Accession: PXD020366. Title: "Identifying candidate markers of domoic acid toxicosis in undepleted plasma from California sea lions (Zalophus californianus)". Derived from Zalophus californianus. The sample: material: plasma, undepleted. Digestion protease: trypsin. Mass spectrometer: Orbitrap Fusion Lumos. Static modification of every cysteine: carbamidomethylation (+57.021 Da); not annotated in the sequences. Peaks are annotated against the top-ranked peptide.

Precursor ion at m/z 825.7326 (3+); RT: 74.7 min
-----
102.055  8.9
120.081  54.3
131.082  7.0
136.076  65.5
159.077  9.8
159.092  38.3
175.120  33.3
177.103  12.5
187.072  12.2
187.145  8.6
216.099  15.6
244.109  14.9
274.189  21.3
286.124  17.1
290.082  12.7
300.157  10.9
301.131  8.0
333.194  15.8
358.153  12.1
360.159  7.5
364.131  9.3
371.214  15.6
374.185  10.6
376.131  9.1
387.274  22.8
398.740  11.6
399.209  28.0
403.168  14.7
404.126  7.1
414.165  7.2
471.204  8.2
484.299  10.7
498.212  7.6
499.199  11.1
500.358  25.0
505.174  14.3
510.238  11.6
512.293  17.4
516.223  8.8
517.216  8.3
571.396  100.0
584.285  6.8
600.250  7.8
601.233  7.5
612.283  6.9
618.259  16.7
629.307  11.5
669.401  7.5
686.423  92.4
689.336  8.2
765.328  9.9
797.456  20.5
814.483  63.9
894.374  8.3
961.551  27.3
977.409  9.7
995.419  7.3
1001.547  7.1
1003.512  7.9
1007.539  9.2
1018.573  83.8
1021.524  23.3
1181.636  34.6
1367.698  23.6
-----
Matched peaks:
102.055 → imm. E
120.081 → imm. F
136.076 → imm. Y
159.077 → internal GE-28
175.120 → y1
187.072 → internal GE
216.099 → b2
274.189 → y2
290.082 → internal CE
300.157 → internal LGE
376.131 → b3
387.274 → y3
403.168 → internal CEL
404.126 → internal NCE
500.358 → y4
505.174 → b4
571.396 → y5
600.250 → b5-18
601.233 → b5-17
618.259 → b5
669.401 → y6-17
686.423 → y6
765.328 → b6
797.456 → y7-17
814.483 → y7
894.374 → b7
961.551 → y8
977.409 → b8-18
995.419 → b8
1001.547 → y9-17
1018.573 → y9
1181.636 → y10
1367.698 → y12
Suggested sequence: TNCELFETLGEYGFQN[Deamidated]ALLVR
Reliability: 0.99
Modified residues: deamidation on N16 | Share of listed intensity explained: 69% | Cleavages seen: 18 of 20 | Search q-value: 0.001